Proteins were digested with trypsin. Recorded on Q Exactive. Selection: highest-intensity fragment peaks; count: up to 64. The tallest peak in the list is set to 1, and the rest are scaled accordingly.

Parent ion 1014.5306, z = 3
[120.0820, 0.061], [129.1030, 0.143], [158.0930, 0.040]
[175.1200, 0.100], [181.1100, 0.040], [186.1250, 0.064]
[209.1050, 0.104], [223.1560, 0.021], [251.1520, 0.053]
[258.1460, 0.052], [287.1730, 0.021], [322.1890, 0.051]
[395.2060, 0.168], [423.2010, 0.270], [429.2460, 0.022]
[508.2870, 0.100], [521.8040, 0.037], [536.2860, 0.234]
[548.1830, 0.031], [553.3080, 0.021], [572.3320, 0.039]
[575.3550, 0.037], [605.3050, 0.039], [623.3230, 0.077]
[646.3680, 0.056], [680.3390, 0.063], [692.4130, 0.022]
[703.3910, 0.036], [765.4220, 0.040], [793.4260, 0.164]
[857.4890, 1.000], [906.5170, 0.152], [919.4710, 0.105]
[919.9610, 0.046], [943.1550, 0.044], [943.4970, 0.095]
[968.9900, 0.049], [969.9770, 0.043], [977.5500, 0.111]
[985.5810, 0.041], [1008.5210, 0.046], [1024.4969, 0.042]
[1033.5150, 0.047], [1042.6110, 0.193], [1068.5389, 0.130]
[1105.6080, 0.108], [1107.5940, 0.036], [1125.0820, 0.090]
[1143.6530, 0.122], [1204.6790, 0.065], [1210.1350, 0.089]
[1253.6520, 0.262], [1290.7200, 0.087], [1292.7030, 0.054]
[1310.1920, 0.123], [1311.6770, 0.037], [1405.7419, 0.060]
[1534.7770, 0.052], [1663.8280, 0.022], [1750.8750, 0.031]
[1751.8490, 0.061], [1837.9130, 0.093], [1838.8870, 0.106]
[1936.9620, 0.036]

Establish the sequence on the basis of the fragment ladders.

Precursor m/z 1014.5306, charge 3+, neutral mass 3040.570 Da.

y series, reading in from the C-terminus, initial value water plus a proton (19.018):
y1 175.1200: +156.1022 = R
y ion 575.3550: +400.2350 = unidentified residues
y ion 857.4890: +282.1340 = unidentified residues
y ion 985.5810: +128.0920 = K
y ion 1042.6110: +57.0300 = G
y ion 1143.6530: +101.0420 = T
y ion 1290.7200: +147.0670 = F
y ion 1405.7419: +115.0219 = D
y ion 1534.7770: +129.0351 = E
y ion 1663.8280: +129.0510 = E
y ion 1750.8750: +87.0470 = S
y ion 1837.9130: +87.0380 = S
y ion 1936.9620: +99.0490 = V
Remainder from the last y ion to MH+: 1104.62 = unidentified residues

Series: b; read from: N-terminus; start: a proton (1.007):
b ion 423.2010: +422.1937 = unidentified residues
b ion 536.2860: +113.0850 = L/I
b ion 623.3230: +87.0370 = S
b ion 680.3390: +57.0160 = G
b ion 793.4260: +113.0870 = L/I
b ion 906.5170: +113.0910 = L/I
b ion 977.5500: +71.0330 = A
b ion 1105.6080: +128.0580 = Q
b ion 1204.6790: +99.0710 = V
b ion 1751.8490: +547.1700 = unidentified residues

So far the sequence reads {422.1937}LSGLLAQVSSEEDFTGK{282.1340}{400.2350}R, with masses in place of the unread parts. Read L as L or I.

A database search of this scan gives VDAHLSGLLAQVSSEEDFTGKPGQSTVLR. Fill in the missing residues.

VDAH accounts for the 422.1937 gap (calc. 422.191).
PGQ accounts for the 282.1340 gap (calc. 282.133).
STVL accounts for the 400.2350 gap (calc. 400.232).
Whole peptide: calculated 3040.547 Da, measured 3040.570.

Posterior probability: 99%
Ions assigned: y8 857.4890 | b4 423.2010 | y24++ 1253.6520 | b5 536.2860 | y10 1042.6110 | a4 395.2060 | b8 793.4260 | b9 906.5170 | y20++ 1068.5389 | y25++ 1310.1920 | y11 1143.6530 | b10 977.5500 | b11 1105.6080 | internal-AH 209.1050 | a5 508.2870 | y1 175.1200 | y17 1837.9130 | y21++ 1125.0820 | y23++ 1210.1350 | y12 1290.7200 | b6 623.3230 | b12 1204.6790 | internal-GK 186.1250 | b7 680.3390 | immonium F 120.0820 | b17 1751.8490 | y13 1405.7419 | internal-HL 251.1520 | y14 1534.7770 | a3 258.1460 | internal-AHL 322.1890 | y18++ 968.9900 | precursor-H2O+++ 1008.5210 | y19-NH3++ 1024.4969 | y9 985.5810 | internal-AH-CO 181.1100 | y1-NH3 158.0930 | b6-H2O 605.3050 | y11++ 572.3320 | y5 575.3550 | y10++ 521.8040 | y18 1936.9620 | y16 1750.8750 | y15 1663.8280 | y8++ 429.2460 | b11++ 553.3080 | internal-HL-CO 223.1560 | internal-TGK 287.1730